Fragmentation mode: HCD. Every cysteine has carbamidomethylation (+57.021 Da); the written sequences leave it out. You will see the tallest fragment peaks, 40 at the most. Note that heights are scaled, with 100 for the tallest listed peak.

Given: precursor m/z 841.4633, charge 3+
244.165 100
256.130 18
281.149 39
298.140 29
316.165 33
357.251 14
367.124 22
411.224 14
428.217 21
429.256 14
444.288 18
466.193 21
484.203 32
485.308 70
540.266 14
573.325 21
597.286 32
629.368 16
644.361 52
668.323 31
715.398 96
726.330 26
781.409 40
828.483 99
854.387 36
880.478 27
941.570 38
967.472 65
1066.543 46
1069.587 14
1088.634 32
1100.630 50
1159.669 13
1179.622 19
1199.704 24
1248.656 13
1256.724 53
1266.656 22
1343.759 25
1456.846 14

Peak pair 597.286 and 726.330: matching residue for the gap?
The distance between the peaks is 129.044, which fits the residue mass of glutamate (E), 129.043.

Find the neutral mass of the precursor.
2521.368 Da; that is (m/z − 1.00728) times 3.

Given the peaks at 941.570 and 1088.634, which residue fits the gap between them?
The difference is 147.064, which corresponds to phenylalanine (F), residue mass 147.068.

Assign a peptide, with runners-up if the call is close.
#1 ADPAELEQIVLSPAFILAAESLPK	99%

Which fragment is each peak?
* 244.165 = y2
* 357.251 = y3
* 573.325 = y5
* 644.361 = y6
* 715.398 = y7
* 828.483 = y8
* 941.570 = y9
* 1088.634 = y10
* 1159.669 = y11
* 1256.724 = y12
* 1343.759 = y13
* 1456.846 = y14
* 484.203 = b5
* 597.286 = b6
* 726.330 = b7
* 854.387 = b8
* 967.472 = b9
* 1066.543 = b10
* 1179.622 = b11
* 1266.656 = b12
* 466.193 = b5-H2O
* 1248.656 = b12-H2O
* 256.130 = a3
* 298.140 = int PAE
* 316.165 = int PAF
* 411.224 = int PAEL
* 540.266 = int PAELE
* 668.323 = int PAELEQ

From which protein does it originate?
Collagen alpha-3(VI) chain (COL6A3, P12111), residues 978 to 1001.

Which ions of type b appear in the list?
b5, b6, b7, b8, b9, b10, b11 and b12.